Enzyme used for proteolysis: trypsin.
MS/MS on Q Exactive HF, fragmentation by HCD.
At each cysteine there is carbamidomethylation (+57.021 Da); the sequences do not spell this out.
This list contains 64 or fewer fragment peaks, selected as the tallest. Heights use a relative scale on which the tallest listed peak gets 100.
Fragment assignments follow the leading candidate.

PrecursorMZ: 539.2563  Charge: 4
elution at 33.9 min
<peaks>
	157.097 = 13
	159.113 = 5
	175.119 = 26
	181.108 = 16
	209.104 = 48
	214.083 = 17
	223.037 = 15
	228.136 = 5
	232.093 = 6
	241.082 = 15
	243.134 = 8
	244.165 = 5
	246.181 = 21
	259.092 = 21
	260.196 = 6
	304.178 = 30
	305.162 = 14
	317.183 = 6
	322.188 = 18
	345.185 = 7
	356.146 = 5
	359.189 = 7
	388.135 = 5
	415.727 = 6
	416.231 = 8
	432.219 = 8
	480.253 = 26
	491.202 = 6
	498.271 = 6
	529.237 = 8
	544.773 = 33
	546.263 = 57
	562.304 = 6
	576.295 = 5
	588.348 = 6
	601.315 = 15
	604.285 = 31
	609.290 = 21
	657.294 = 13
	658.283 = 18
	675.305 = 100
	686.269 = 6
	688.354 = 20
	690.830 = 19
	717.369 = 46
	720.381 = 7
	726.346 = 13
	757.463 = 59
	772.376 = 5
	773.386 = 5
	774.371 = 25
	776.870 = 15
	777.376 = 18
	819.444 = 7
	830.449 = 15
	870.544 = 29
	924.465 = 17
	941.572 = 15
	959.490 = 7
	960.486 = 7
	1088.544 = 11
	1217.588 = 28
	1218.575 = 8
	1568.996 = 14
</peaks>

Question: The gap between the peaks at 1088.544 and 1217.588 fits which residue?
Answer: Gap: 129.044 | Match: glutamate (E) | Residue mass: 129.043

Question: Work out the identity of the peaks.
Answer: y1 +R at 175.119 | y3 +QE at 432.219 | y4 +N at 546.263 | y5 +E at 675.305 | y6 +V at 774.371 | b4 at 491.202 | b5 +L at 604.285 | b6 +I at 717.369 | b6 2+ at 359.189 | b7 +L at 830.449 | b7 2+ at 415.727 | b8 +E at 959.490 | b8 2+ at 480.253 | b9 +E at 1088.544 | b9 2+ at 544.773 | b10 +E at 1217.588 | b10 2+ at 609.290 | b11 2+ +Y at 690.830 | y4-NH3 at 529.237 | y5-H2O at 657.294 | y5-NH3 at 658.283 | internal EE-H2O at 241.082 | internal LE at 243.134 | internal EE at 259.092 | internal EEE at 388.135 | b8 isotope at 960.486

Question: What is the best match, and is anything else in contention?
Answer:
1. THDHLILEEEYVENQER (very high, 99%)

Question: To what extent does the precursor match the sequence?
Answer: The computed m/z is 539.2579; the error is therefore -3.0 ppm.

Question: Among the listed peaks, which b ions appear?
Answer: b4, b5, b6, b7, b8, b9, b10 and b11.

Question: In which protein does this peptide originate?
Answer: 26S proteasome regulatory subunit 4 homolog (BJF96_g9708, A0A2J8E6A7), residues 72 to 88.